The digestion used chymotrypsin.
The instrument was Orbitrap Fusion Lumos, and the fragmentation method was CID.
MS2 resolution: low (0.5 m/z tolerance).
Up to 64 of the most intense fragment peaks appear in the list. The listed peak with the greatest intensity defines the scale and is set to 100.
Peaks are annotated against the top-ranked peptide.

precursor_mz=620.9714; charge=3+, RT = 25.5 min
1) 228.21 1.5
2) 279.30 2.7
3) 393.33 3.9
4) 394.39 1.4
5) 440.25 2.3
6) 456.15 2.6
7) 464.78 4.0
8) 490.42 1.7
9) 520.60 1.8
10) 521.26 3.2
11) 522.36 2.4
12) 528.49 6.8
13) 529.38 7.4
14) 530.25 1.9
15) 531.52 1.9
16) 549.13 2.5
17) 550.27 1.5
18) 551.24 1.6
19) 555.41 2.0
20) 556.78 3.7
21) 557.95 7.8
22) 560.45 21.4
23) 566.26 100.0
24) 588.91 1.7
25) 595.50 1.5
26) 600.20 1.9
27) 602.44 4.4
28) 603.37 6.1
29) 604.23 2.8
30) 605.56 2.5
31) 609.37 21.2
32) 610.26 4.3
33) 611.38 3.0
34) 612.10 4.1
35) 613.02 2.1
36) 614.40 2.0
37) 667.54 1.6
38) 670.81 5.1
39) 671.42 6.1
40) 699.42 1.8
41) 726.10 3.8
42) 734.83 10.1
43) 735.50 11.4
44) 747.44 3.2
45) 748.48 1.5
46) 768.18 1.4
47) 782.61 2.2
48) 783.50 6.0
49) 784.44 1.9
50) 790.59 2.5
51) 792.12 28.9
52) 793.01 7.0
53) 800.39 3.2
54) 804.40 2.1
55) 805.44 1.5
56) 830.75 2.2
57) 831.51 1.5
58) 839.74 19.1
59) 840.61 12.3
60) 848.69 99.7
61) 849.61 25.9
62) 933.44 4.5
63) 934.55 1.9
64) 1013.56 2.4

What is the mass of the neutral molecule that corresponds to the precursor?
From (m/z − 1.00728) × 3 we get 1859.892 Da.

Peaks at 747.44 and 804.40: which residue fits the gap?
Spacing 56.96 -> glycine (G), residue mass 57.02.

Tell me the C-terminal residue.
F, phenylalanine.

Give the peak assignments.
y2 +LF 279.30
y3 +N 393.33
y5 +GA 521.26
y7 +PE 747.44
y8 +G 804.40
y9 +E 933.44
b6 528.49
b9 +GSQ 800.39
b10^2 +K 464.78
b11^2 +E 529.38
b12^2 +G 557.95
b16^2 734.83
b17^2 +N 792.12
b18^2 +L 848.69
b5-NH3 440.25
b18-H2O^2 839.74
y3+i 394.39
y7+i 748.48
y9+i 934.55

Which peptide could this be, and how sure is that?
QSIGAAGSQKEGPEGANLF [99%]

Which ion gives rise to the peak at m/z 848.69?
Ion: b18^2. m/z: 848.69. Corresponds to the first 18 residues (QSIGAAGSQKEGPEGANL), charge 2+.

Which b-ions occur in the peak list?
b6, b9, b10, b11, b12, b16, b17 and b18.

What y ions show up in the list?
y2, y3, y5, y7, y8 and y9.